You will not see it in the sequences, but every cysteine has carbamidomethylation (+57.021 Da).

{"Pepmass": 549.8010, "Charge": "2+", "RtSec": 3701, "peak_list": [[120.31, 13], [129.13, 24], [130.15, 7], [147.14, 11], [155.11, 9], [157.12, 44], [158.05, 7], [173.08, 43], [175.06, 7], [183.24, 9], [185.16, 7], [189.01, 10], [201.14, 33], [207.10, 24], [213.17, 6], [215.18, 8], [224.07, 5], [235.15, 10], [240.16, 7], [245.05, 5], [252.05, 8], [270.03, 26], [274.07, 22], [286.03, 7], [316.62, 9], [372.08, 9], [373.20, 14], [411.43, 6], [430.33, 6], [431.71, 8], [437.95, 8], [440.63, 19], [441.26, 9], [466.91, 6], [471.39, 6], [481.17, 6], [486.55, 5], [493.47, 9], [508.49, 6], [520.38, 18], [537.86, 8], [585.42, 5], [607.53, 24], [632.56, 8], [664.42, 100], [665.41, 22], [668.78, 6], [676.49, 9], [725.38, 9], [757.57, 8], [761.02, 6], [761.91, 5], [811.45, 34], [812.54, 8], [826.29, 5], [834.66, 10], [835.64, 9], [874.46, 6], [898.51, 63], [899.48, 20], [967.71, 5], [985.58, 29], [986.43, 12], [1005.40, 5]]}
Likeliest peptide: LSSFGSFVVR
Assignment confidence: 99%
Elemental formula: C51H79N13O14; Monoisotopic mass: 1097.5869 Da; Precursor mass error: +0.5 ppm; Bond coverage: 8 of 9; Source protein: Integration host factor subunit alpha (ihfA, A9W4E5); Position in protein: 49-58
Assigned peaks: y1-H2O 157.12, a2 173.08, y1 175.06, b2-H2O 183.24, b2 201.14, y3 373.20, y9^2 493.47, y4 520.38, y5 607.53, y6 664.42, y6 iso1 665.41, y7 811.45, y7 iso1 812.54, y8 898.51, y8 iso1 899.48, y9 985.58, y9 iso1 986.43

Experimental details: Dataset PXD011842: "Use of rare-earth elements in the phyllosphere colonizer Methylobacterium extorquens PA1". organism=Methylorubrum extorquens PA1. Recorded for this sample: strain: PA1; material: bacterial cells. Proteins were proteolysed with trypsin. The peptide ions were fragmented by HCD; the mass spectrometer was Orbitrap Fusion. Expect fragment mass errors of up to 0.5 m/z.